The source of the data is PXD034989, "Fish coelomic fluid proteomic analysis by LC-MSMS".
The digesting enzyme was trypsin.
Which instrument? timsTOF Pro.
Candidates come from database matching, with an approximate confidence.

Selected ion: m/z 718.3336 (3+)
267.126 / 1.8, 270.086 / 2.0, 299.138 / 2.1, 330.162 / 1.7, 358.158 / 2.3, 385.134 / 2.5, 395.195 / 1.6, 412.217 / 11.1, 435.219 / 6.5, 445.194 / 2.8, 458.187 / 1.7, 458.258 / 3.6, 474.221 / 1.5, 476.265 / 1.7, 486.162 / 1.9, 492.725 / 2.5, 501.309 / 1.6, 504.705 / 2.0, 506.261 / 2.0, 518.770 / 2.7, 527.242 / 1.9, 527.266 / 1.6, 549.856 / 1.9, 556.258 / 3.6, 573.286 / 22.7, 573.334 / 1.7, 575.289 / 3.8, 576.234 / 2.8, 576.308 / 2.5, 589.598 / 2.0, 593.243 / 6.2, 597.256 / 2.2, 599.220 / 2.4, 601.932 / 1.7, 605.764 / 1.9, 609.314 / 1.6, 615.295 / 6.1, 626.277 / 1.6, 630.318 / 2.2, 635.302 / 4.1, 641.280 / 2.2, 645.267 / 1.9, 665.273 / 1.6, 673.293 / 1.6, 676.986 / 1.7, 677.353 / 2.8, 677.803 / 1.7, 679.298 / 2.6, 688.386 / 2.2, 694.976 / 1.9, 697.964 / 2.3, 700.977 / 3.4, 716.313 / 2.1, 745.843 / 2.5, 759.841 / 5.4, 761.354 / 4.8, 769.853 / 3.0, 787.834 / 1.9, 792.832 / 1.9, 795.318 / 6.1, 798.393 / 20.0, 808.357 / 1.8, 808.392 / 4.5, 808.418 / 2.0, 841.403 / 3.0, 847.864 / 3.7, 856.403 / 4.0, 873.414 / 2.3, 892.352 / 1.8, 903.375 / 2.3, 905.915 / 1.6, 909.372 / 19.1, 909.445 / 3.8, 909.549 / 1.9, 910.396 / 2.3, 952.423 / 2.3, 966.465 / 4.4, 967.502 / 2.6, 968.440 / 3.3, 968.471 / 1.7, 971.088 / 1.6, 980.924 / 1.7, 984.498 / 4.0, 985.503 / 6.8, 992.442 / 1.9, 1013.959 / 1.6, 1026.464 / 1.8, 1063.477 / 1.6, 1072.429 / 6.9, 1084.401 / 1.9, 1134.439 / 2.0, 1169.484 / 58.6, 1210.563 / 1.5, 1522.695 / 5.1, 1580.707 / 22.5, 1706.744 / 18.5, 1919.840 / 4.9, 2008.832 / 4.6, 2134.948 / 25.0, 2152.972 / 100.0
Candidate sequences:
1. KSDWNPQKPYNC[Carbamidomethyl]EASNSK	firm
Precursor error: +6.8 ppm
Bond coverage: 10 of 17
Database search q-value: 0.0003
Residues the ladder does not order: K1-N5, P6-Q7, S15-N16, S17-K18
Fragment ions: 435.22: y4+ | 506.26: y5+ | 635.30: y6+ | 795.32: y7+ | 909.37: y8+ | 1072.43: y9+ | 1169.48: y10+ | 1522.70: y13+ | 856.40: b7+ | 984.50: b8+ | 759.84: b12++ | 1919.84: b16+ | 892.35: y8-NH3+ | 576.23: y10-H2O++ | 966.47: b8-H2O+ | 2152.97: precursor+